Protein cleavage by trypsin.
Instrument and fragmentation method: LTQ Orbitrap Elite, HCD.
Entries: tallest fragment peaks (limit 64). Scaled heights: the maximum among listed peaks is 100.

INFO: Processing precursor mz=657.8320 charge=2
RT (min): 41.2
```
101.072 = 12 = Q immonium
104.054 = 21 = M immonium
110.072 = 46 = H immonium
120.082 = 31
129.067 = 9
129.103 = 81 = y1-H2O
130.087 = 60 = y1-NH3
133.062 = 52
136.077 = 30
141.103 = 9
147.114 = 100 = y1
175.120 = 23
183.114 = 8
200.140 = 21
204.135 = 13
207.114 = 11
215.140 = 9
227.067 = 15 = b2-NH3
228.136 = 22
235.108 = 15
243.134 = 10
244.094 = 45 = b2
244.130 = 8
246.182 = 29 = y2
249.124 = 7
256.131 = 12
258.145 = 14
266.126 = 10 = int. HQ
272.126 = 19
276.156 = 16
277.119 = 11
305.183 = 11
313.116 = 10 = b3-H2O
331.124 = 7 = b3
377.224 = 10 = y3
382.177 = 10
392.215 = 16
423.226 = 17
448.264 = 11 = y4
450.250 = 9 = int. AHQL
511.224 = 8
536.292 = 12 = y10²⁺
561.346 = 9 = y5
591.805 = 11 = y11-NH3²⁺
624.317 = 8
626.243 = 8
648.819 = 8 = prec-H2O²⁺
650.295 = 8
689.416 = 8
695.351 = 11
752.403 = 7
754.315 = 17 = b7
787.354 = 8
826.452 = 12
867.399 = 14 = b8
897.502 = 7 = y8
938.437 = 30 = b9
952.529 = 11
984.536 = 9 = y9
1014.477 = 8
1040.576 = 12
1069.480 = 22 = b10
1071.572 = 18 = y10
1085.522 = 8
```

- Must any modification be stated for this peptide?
  No, none.

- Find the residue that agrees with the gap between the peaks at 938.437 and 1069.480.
  A difference of 131.043 is observed; it matches methionine (M), residue mass 131.040.

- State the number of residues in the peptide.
  12 residues.

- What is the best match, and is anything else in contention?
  {"DQSSAHQLAMVK": "confident, 99%"}